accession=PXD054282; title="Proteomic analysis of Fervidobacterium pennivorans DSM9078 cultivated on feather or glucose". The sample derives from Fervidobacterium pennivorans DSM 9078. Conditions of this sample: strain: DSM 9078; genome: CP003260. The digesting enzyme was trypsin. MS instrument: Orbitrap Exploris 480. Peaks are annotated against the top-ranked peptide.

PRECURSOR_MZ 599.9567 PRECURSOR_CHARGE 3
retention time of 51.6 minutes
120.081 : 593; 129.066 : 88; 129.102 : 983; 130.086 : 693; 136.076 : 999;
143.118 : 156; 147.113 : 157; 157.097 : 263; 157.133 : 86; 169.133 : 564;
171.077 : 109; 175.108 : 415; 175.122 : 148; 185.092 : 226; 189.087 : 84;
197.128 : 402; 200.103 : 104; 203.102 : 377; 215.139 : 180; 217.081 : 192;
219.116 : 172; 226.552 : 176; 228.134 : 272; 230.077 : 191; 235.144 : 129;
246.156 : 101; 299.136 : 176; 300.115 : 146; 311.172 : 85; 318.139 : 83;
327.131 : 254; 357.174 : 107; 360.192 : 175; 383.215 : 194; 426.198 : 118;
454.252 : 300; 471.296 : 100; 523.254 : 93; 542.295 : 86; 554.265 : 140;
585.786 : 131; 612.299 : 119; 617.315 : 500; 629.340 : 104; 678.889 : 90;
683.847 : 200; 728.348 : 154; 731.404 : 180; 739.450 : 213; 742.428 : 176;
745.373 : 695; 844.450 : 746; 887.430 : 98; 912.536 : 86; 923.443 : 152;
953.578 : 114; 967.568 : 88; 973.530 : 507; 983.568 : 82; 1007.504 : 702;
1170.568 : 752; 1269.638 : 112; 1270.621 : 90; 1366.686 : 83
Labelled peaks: 175.122 is y1 +R, 246.156 is y2 +A, 383.215 is y3 +H, 454.252 is y4 +A, 617.315 is y5 +Y, 745.373 is y6 +Q, 1007.504 is y8 +YV, 1170.568 is y9 +Y, 585.786 is y9++, 1269.638 is y10 +V, 1366.686 is y11 +P, 683.847 is y11++, 203.102 is b2 +TT, 219.116 is y4-NH3++, 728.348 is y6-NH3, 185.092 is b2-H2O, 300.115 is b3-H2O, 175.108 is a2, 169.133 is internal PV-CO, 189.087 is internal TD-CO, 197.128 is internal PV, 217.081 is internal TD, 228.134 is internal VQ, 230.077 is internal DN, 299.136 is internal YY-CO, 311.172 is internal NPV, 327.131 is internal YY, 360.192 is internal PVY, 426.198 is internal DNPV, 523.254 is internal PVYY, 136.076 is immonium Y
Peptide matches:
  TTDNPVYYVQYAHAR - 99%
Modifications: none
Chemical formula: C81H116N22O25
Calculated monoisotopic mass: 1796.8482 Da
Error: +0.0 ppm
Bond coverage: 11 of 14
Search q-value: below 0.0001
From protein: Arginine--tRNA ligase (argS, H9UA12)
Location: 415-429
Taxon: Fervidobacterium pennivorans
Termini: one end was not made by the enzyme